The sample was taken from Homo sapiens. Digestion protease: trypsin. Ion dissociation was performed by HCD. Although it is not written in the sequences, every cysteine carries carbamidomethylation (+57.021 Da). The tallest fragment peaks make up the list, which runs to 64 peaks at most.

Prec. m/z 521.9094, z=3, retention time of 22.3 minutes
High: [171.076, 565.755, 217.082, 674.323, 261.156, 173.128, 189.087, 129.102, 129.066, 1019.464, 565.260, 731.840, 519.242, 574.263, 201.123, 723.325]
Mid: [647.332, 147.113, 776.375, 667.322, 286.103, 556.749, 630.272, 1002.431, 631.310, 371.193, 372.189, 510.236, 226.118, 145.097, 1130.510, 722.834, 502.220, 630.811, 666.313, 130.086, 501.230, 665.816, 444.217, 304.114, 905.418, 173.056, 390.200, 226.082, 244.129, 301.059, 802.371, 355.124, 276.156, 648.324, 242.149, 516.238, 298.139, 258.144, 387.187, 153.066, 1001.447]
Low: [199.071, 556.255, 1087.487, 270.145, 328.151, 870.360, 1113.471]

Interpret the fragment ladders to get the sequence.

Charge 3+ and m/z 521.9094 put the neutral mass of the precursor at 1562.706 Da.

y series, read from the C-terminus, beginning at water plus a proton (19.018):
y1 147.113: +128.095 = K
y2 261.156: +114.043 = N
y3 390.200: +129.044 = E
y4 519.242: +129.042 = E
y5 647.332: +128.090 = K
y6 776.375: +129.043 = E
y7 905.418: +129.043 = E
y8 1019.464: +114.046 = N
Final y -> MH+: 544.25 = a gap that this step does not resolve

b ions read from the N-terminal end; the starting point is a proton (1.007):
b2 217.082: +216.075 = a gap that could be D + T, or E + S
b3 304.114: +87.032 = S

Given the precursor mass, the b ion at 304.114 and the y ion at 1019.464 break bonds that are 241.14 apart: a gap that could be L/I + Q

Combined: [216.075]S[241.14]NEEKEENK. These steps give only the mass of each gap.

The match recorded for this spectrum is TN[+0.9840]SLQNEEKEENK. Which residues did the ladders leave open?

216.075: TN[+0.9840], 216.075 by calculation
241.14: LQ, 241.143 by calculation
Its calculated mass is 1562.706 Da, and the precursor gives 1562.706.

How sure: 99%
Peak assignments: 129.102 y1-18, 130.086 y1-17, 147.113 y1, 173.128 internal SL-28, 189.087 a2, 199.071 b2-18, 201.123 internal SL, 217.082 b2, 242.149 internal LQ, 244.129 y2-17, 258.144 internal EK, 261.156 y2, 286.103 b3-18, 304.114 b3, 372.189 y3-18, 387.187 internal EEK, 390.200 y3, 501.230 y4-18, 502.220 y4-17, 510.236 y8(2+), 516.238 precursor-17(3+), 519.242 y4, 565.260 y9-18(2+), 565.755 y9-17(2+), 574.263 y9(2+), 630.811 y10(2+), 631.310 y10(2+) 13C, 647.332 y5, 665.816 y11-17(2+), 666.313 y11-17(2+) 13C, 674.323 y11(2+), 722.834 y12-18(2+), 723.325 y12-17(2+), 731.840 y12(2+), 776.375 y6, 905.418 y7, 1001.447 y8-18, 1002.431 y8-17, 1019.464 y8, 1130.510 y9-17